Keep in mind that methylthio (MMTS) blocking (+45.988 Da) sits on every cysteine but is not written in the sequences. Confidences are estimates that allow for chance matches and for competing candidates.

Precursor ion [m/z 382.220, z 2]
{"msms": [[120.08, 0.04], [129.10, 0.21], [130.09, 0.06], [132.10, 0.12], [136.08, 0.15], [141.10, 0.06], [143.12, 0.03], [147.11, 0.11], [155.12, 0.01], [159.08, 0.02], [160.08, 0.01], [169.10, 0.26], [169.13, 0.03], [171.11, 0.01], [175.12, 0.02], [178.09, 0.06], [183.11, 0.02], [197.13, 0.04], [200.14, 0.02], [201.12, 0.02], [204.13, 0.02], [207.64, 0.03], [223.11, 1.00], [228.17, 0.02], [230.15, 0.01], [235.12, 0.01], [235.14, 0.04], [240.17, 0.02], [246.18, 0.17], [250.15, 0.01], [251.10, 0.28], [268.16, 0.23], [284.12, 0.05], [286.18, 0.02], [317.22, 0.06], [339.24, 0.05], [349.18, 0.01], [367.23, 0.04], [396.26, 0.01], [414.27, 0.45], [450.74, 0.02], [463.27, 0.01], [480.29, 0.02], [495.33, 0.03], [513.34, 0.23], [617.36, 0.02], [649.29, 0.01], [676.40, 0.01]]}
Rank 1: SYVPAVK [99%]
Mods: none; Molecular formula: C36H58N8O10; Matched intensity: 84%; Source protein: Uncharacterized protein (AXG93_399s1250, A0A176WL04); Residues: 1799-1805; Precursor neutral mass: 762.425 Da; Peptide ends: one end was not made by the enzyme; Residues whose order the peaks leave open: none
Identified fragments: 129.10 (y1-H2O); 130.09 (y1-NH3); 136.08 (Y immonium); 141.10 (internal PA-CO); 143.12 (internal AV-CO); 147.11 (y1); 169.10 (internal PA); 169.13 (internal VP-CO); 171.11 (internal AV); 197.13 (internal VP); 207.64 (y4 2+); 223.11 (a2); 228.17 (y2-H2O); 246.18 (y2); 251.10 (b2); 268.16 (internal VPA); 317.22 (y3); 367.23 (internal VPAV); 396.26 (y4-H2O); 414.27 (y4); 513.34 (y5); 676.40 (y6)

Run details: The sample was prepared from Marchantia polymorpha. Protease: trypsin. Acquisition: HCD on Orbitrap Exploris 480.